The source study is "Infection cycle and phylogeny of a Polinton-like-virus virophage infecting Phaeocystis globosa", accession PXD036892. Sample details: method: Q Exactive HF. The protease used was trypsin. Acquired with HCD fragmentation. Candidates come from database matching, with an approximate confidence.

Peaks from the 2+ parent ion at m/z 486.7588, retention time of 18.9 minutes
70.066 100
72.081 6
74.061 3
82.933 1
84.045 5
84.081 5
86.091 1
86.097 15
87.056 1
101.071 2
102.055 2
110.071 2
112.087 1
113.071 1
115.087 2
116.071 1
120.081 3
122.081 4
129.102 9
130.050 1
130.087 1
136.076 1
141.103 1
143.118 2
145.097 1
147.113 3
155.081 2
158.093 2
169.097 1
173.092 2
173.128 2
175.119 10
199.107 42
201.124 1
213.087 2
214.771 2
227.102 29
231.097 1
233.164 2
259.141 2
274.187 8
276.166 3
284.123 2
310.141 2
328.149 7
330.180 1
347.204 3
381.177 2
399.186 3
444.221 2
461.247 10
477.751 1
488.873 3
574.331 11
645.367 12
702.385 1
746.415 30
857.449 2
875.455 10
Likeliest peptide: PETALNATR
Certainty: 99%
Modified residues: none; Molecular formula: C40H69N13O15; Monoisotopic mass: 971.5036 Da; Bonds covered: 8 of 8; From protein: Mg-protoporphyrin IX chelatase (chlL, A0A891ZN54); Neutral mass: 971.503 Da; Cleavage: one end was not made by the enzyme
Ions assigned:
m/z 70.066: imm P
m/z 199.107: a2
m/z 746.415: y7
m/z 227.102: b2
m/z 86.097: imm L/I
m/z 645.367: y6
m/z 574.331: y5
m/z 175.119: y1
m/z 461.247: y4
m/z 875.455: y8
m/z 328.149: b3
m/z 84.045: imm E-H2O
m/z 347.204: y3
m/z 276.166: y2
m/z 74.061: imm T
m/z 399.186: b4
m/z 102.055: imm E
m/z 381.177: b4-H2O
m/z 857.449: y8-H2O
m/z 173.092: int TA
m/z 155.081: int TA-H2O
m/z 310.141: b3-H2O
m/z 158.093: y1-NH3
m/z 444.221: y4-NH3
m/z 259.141: y2-NH3
m/z 213.087: int ET-H2O
m/z 477.751: prec-H2O++
m/z 145.097: int TA-CO
m/z 87.056: imm N
m/z 231.097: int ET
m/z 112.087: imm R-NH3
m/z 330.180: y3-NH3